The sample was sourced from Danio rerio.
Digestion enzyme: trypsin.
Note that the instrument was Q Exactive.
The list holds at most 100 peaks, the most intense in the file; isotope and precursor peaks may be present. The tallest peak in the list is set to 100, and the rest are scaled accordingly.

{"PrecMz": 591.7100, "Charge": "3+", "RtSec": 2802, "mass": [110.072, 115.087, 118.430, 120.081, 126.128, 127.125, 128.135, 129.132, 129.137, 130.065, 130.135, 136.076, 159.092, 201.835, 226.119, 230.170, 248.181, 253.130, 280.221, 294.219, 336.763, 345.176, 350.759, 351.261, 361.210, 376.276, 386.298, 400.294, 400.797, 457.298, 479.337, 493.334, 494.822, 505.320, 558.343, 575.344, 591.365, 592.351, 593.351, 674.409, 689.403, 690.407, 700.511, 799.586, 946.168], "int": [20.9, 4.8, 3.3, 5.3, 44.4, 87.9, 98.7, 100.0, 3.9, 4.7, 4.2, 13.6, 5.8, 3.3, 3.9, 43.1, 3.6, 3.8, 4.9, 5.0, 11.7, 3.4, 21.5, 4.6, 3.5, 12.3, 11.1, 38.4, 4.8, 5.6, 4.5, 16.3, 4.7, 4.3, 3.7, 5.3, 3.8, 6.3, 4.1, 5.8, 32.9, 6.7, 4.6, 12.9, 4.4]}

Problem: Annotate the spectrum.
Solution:
tag reporter	126.128
tag reporter	127.125
tag reporter	128.135
tag reporter	129.132
tag reporter	129.137
tag reporter	130.135
immonium W	159.092
intact tag	230.170
b1++	294.219
b2++	350.759
b2++ iso1	351.261
y1	376.276
b3++	400.294
b3++ iso1	400.797
b4++	493.334
y2	505.320
y4	689.403
y4 iso1	690.407
b2	700.511
b3	799.586

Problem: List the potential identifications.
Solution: [TMT6plex]-K[TMT6plex]LVWVPSEK[TMT6plex]
Reliability: 0.99
Competing matches: none found

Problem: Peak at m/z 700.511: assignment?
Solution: The peak at m/z 700.511 is the ion b2, which here means the first 2 residues (KL), charge 1+.

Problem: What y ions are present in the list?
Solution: y1, y2 and y4.

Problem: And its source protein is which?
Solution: Myosin-11a isoform X1 (myh11a, A0A8M9QFE6), residues 33 to 41; number of other genes with the same peptide: 1.